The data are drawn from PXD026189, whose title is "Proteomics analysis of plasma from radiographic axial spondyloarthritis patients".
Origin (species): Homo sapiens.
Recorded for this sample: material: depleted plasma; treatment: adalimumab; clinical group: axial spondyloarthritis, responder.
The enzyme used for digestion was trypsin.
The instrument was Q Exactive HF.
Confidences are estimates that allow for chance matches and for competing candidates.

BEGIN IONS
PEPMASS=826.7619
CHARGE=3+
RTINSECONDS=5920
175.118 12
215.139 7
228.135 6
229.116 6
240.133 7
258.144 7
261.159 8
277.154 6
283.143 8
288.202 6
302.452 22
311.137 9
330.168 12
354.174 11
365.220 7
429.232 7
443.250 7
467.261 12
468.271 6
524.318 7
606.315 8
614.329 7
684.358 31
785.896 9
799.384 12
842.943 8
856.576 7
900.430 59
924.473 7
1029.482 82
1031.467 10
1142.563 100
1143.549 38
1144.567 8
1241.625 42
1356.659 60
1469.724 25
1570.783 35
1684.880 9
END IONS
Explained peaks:
  175.118 y1 +R
  288.202 y2 +L
  684.358 y5 +C(+57.02)HV
  799.384 y6 +D
  900.430 y7 +T
  1029.482 y8 +E
  1142.563 y9 +L
  1241.625 y10 +V
  1356.659 y11 +D
  1469.724 y12 +L
  1570.783 y13 +T
  785.896 y13++
  228.135 b3 +GGL
  354.174 b5-H2O
  467.261 b6-H2O
  614.329 b7-H2O
  215.139 int LT
  229.116 int LD
  240.133 int LGS-H2O
  258.144 int LGS
  261.159 int LF
  277.154 int YL
  283.143 int FY-CO
  311.137 int FY
  429.232 int TLDV
  443.250 int LTLD
Likeliest peptide: GGLGSLFYLTLDVLETDC(+57.02)HVLR, confident, 99%
PTMs: carbamidomethylation on C18
Formula: C111H176N28O34S
Calculated monoisotopic mass: 2477.2624 Da
Error: +0.6 ppm
Intensity explained: 80%
Protein: Fetuin-B (FETUB, Q9UGM5)
Location: 76-97
Measured neutral mass: 2477.264 Da
Stretches of unproven order: G1-L3, G4-L9, C18-V20